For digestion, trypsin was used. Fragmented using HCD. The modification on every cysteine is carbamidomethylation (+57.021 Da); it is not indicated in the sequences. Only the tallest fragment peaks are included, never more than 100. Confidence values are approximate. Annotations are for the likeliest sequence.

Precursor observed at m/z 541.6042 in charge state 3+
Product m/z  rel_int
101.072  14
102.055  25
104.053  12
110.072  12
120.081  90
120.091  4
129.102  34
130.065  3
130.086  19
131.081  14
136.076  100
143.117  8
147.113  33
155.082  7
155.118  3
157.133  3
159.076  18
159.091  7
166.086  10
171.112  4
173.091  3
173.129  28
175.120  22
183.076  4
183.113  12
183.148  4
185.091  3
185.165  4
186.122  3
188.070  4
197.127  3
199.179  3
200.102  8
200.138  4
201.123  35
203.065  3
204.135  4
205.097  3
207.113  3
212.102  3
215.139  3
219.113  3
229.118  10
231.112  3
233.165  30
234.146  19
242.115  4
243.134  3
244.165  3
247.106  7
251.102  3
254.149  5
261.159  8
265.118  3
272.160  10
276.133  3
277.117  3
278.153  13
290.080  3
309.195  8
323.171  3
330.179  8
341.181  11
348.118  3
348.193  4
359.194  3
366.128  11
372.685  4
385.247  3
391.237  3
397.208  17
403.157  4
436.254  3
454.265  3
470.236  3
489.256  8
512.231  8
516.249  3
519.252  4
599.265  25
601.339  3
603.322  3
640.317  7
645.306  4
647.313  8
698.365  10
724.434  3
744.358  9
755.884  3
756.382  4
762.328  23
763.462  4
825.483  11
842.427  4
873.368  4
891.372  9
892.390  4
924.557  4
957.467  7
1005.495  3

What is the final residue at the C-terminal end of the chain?
K, that is, lysine.

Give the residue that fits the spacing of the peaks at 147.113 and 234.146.
Observed difference: 87.033. Matching residue: serine (S). Residue mass: 87.032.

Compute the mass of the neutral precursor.
1621.791 Da, found by subtracting 1.00728 from the m/z and multiplying the difference by 3.

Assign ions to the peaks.
147.11: y1 | 234.15: y2 | 397.21: y3 | 512.23: y4 | 599.27: y5 | 762.33: y6 | 891.37: y7 | 261.16: b2 | 348.19: b3 | 129.10: y1-H2O | 130.09: y1-NH3 | 873.37: y7-H2O | 330.18: b3-H2O | 601.34: b6-H2O | 233.17: a2 | 131.08: int. AS-CO | 159.08: int. AS | 173.13: int. IS-CO | 183.11: int. IS-H2O | 201.12: int. IS | 203.07: int. SD | 215.14: int. LE-CO | 243.13: int. LE | 251.10: int. YS | 254.15: int. SLA-H2O | 272.16: int. SLA | 348.12: int. YSD-H2O | 359.19: int. SLAS | 366.13: int. YSD | 385.25: int. ISLA | 102.06: immonium E | 120.08: immonium F | 136.08: immonium Y

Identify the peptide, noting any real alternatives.
FISLASLEYSDYSK
Certainty: 99%

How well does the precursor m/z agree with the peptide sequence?
theoretical_mz=541.6031; error=+2.0 ppm.